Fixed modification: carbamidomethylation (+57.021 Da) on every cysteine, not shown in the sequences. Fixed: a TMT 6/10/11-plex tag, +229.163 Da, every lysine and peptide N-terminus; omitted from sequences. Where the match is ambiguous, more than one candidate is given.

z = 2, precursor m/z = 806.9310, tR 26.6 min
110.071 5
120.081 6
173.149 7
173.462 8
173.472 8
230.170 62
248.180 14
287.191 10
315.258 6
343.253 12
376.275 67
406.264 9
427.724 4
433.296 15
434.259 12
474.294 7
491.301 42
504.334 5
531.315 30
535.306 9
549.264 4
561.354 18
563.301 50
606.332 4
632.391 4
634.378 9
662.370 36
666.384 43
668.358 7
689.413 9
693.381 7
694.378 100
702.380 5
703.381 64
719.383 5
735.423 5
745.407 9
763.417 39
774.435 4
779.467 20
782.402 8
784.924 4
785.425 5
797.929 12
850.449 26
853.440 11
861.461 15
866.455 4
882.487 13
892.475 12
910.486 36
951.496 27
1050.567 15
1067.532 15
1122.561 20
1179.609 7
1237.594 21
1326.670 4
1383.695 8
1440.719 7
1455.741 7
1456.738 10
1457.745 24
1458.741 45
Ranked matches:
- GFQ[+0.9840]VTFPDDK (near certain)
Monoisotopic mass: 1611.8550 Da
Bond coverage: 9 of 9
Residues whose order the peaks leave open: none
Fragment matches: 376.275 y1 | 491.301 y2 | 606.332 y3 | 703.381 y4 | 850.449 y5 | 951.496 y6 | 1050.567 y7 | 1179.609 y8 | 1326.670 y9 | 287.191 b1 | 434.259 b2 | 563.301 b3 | 662.370 b4 | 763.417 b5 | 910.486 b6 | 1122.561 b8 | 1237.594 b9 | 745.407 b5-H2O | 892.475 b6-H2O | 406.264 a2 | 535.306 a3 | 634.378 a4 | 735.423 a5 | 882.487 a6 | 797.929 prec-H2O++ | 120.081 immonium F | 230.170 tag ion

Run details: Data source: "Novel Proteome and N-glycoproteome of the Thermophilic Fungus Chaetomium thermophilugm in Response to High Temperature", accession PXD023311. Material from Thermochaetoides thermophila was analysed. The sample: strain: CGMCC 3.17990; material: mycelium; medium: CCM medium; time: 3 days growth; temperature: 30, 50 and 55 °C mixed in one TMT set; fraction: 13. Proteins were subjected to digestion with trypsin. Note that the data were acquired on Q Exactive Plus with HCD fragmentation.